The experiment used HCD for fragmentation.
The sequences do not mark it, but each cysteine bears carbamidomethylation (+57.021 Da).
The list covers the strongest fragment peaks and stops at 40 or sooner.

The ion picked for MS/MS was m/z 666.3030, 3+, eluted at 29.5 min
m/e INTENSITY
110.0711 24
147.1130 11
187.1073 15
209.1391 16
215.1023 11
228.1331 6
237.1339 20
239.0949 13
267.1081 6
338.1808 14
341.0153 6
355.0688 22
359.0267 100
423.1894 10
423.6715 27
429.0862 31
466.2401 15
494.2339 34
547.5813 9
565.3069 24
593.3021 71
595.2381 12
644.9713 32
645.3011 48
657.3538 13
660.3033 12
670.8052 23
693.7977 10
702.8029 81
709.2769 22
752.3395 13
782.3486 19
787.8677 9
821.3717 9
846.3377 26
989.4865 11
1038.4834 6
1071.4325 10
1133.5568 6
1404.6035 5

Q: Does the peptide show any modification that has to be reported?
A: Yes. The peptide carries the following: oxidation on M17.

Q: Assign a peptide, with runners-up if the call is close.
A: GGLEHVPSSSSIHNGDM(+15.99)EK - 99%

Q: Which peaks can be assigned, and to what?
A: 110.0711: imm H, 147.1130: y1, 209.1391: internal-HV-CO, 228.1331: b3, 237.1339: internal-HV, 267.1081: internal-EH, 338.1808: internal-SIH, 423.1894: y3, 423.6715: y7++, 466.2401: a5, 494.2339: b5, 565.3069: a6, 593.3021: b6, 595.2381: y5, 644.9713: prec-CH4SO+++, 645.3011: prec-CH4SO+++ isotope, 660.3033: prec-H2O+++, 670.8052: y13-CH4SO++, 693.7977: y13-H2O++, 702.8029: y13++, 709.2769: y6, 752.3395: y14++, 787.8677: b16++, 846.3377: y7, 1038.4834: b11, 1133.5568: b12-H2O, 1404.6035: y13